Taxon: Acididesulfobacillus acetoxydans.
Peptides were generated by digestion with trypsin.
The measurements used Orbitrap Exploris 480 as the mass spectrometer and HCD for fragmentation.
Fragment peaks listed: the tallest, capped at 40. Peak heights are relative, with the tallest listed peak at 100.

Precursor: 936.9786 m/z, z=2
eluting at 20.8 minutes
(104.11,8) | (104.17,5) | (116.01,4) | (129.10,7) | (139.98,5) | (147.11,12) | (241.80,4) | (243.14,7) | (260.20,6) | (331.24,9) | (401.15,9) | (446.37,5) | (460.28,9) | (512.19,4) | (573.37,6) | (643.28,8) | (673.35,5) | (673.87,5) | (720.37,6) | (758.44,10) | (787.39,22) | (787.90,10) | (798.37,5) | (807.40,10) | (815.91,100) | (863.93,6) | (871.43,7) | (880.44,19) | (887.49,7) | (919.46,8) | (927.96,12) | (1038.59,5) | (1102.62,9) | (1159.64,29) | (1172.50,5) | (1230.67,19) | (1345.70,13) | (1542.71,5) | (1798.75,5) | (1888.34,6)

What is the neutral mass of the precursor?
1871.943 Da, found by subtracting 1.00728 from the m/z and multiplying the difference by 2.

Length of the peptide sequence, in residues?
18 residues long.

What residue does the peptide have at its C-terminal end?
K, that is, lysine.

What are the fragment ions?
{"y1": 147.11, "y2": 260.20, "y3": 331.24, "y4": 460.28, "y5": 573.37, "y7": 758.44, "y8": 887.49, "y10": 1102.62, "y11": 1159.64, "y12": 1230.67, "y13": 1345.70, "y13^2": 673.35, "y15^2": 787.39, "y16^2": 815.91, "y17^2": 880.44, "b2": 243.14, "b6": 643.28, "b15": 1542.71, "b17^2": 863.93, "y1-H2O": 129.10, "y16-NH3^2": 807.40, "y17-H2O^2": 871.43, "b16-H2O^2": 798.37, "precursor-H2O^2": 927.96, "int GPMD": 401.15}

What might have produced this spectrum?
IEGPMDAGSKEGQLEALK (99%)

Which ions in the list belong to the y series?
y1, y2, y3, y4, y5, y7, y8, y10, y11, y12, y13, y15, y16 and y17.

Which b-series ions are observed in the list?
b2, b6, b15 and b17.